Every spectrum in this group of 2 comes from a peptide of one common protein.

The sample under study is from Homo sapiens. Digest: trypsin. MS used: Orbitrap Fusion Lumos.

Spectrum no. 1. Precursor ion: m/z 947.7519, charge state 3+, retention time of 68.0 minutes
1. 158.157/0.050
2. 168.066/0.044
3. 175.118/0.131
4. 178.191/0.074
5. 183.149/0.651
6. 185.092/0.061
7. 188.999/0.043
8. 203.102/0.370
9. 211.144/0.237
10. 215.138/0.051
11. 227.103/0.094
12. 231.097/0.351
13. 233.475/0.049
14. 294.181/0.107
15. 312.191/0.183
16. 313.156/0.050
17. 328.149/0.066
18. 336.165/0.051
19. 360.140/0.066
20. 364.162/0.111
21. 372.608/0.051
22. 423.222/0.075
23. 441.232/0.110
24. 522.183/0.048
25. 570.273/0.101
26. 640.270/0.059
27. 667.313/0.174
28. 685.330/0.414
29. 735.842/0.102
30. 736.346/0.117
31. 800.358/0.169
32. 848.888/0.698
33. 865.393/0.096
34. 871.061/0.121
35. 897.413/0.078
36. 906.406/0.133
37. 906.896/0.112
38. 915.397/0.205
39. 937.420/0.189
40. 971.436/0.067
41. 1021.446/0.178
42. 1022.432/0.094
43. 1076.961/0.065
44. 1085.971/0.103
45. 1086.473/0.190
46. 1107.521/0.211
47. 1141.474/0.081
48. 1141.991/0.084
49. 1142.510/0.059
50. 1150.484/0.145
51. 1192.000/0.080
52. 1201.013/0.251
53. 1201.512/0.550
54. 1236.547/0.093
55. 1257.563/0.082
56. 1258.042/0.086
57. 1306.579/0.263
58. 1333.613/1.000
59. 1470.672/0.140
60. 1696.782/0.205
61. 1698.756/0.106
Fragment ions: 175.118 y1; 685.330 y5; 937.420 y7; 1107.521 y9; 1236.547 y10; 1333.613 y11; 667.313 y11^2; 1470.672 y12; 735.842 y12^2; 1696.782 y14; 848.888 y14^2; 906.406 y15^2; 1085.971 y18^2; 1150.484 y19^2; 1201.013 y20^2; 1257.563 y21^2; 871.061 y22^3; 231.097 b2; 328.149 b3; 441.232 b4; 800.358 b7; 1021.446 b18^2; 897.413 y15-H2O^2; 1076.961 y18-H2O^2; 1141.474 y19-H2O^2; 1141.991 y19-NH3^2; 1192.000 y20-H2O^2; 423.222 b4-H2O; 203.102 a2; 183.149 int PL-CO; 211.144 int PL; 215.138 int LT; 227.103 int EP; 294.181 int PLT-H2O; 312.191 int PLT; 360.140 int TEE; 364.162 int PEH; 570.273 int PLTEE; 736.346 y12^2 isotope; 1086.473 y18^2 isotope; 1201.512 y20^2 isotope
Candidate: TEPLTEETEDPEHPEGIHDSFFER (prob. 0.99)

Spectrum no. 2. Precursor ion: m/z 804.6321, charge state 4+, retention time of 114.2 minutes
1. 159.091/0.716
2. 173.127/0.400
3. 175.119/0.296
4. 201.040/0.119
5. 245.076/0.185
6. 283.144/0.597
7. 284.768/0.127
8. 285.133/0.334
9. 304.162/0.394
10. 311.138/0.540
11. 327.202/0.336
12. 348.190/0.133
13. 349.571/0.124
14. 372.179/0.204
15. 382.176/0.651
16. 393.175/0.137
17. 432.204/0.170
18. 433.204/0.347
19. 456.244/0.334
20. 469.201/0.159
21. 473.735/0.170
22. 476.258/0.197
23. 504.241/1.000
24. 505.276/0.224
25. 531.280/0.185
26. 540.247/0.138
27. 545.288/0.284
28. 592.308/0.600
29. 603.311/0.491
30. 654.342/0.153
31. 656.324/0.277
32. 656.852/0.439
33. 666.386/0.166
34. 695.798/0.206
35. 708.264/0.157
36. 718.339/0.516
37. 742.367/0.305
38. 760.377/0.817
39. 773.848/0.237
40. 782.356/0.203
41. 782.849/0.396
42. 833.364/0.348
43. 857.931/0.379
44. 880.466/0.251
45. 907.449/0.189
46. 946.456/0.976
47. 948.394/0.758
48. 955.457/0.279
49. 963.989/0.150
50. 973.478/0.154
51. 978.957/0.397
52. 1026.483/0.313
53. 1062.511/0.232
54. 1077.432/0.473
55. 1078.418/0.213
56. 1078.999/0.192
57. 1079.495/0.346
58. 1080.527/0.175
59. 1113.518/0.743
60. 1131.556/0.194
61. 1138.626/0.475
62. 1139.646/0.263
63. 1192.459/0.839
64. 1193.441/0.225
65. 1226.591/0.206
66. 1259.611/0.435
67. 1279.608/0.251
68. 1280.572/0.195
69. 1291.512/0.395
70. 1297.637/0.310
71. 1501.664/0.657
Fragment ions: 175.119 y1; 304.162 y2; 433.204 y3; 504.241 y4; 603.311 y5; 718.339 y6; 833.364 y7; 948.394 y8; 1077.432 y9; 1192.459 y10; 1291.512 y11; 1501.664 y13; 978.957 y17^2; 1078.999 y19^2; 285.133 b2; 432.204 b3; 545.288 b4; 760.377 b6; 946.456 b7; 473.735 b7^2; 1259.611 b10; 857.931 b14^2; 742.367 b6-H2O; 372.179 b6-NH3^2; 245.076 int DE; 327.202 int PTK; 348.190 int FLS; 456.244 int EPTK; 666.386 int PTKEPI; 159.091 immonium W; 1079.495 y19^2 isotope
Candidate: HFFLSQWIAEPTKEPIVDEDDDVAEER (prob. 0.99)

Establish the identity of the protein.
Retinal-specific phospholipid-transporting ATPase ABCA4 (ABCA4, P78363).